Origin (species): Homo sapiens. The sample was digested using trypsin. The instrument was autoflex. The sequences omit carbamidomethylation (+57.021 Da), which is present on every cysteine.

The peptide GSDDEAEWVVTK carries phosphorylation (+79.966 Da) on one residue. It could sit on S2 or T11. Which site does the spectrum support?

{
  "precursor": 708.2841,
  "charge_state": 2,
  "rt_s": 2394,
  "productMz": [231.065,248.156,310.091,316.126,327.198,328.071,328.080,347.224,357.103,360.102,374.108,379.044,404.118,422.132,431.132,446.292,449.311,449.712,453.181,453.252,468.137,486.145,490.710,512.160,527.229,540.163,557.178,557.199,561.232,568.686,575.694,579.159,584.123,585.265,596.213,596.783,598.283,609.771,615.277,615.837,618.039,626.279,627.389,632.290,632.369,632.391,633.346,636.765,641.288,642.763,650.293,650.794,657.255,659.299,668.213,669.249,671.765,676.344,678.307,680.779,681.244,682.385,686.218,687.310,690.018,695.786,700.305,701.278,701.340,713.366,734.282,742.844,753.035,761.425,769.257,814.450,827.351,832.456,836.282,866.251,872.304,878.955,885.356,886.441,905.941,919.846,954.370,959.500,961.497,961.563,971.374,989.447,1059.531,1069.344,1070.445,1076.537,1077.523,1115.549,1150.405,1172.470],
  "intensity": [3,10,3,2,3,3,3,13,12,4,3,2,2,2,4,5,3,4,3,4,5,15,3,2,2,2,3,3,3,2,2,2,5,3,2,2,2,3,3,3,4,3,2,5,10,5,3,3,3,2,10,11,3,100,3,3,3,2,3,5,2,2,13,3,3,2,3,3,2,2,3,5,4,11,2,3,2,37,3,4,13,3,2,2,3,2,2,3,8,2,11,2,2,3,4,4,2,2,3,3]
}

The peptide is GS(ph)DDEAEWVVTK; the site is S2. y3 at 347.224, y6 at 761.425 and y7 at 832.456 can be matched with the modification on S2, but not with it on T11.

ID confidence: 0.99
Matched peaks: 248.16: y2, 347.22: y3, 446.29: y4, 632.37: y5, 761.43: y6, 832.46: y7, 961.50: y8, 1076.54: y9, 584.12: b5, 1069.34: b9, 814.45: y7-H2O, 357.10: b4-H3PO4, 486.15: b5-H3PO4, 557.18: b6-H3PO4, 686.22: b7-H3PO4, 872.30: b8-H3PO4, 971.37: b9-H3PO4, 1070.45: b10-H3PO4, 1150.41: b10-H2O, 659.30: p-H3PO4^2+, 316.13: int EW, 360.10: int DDE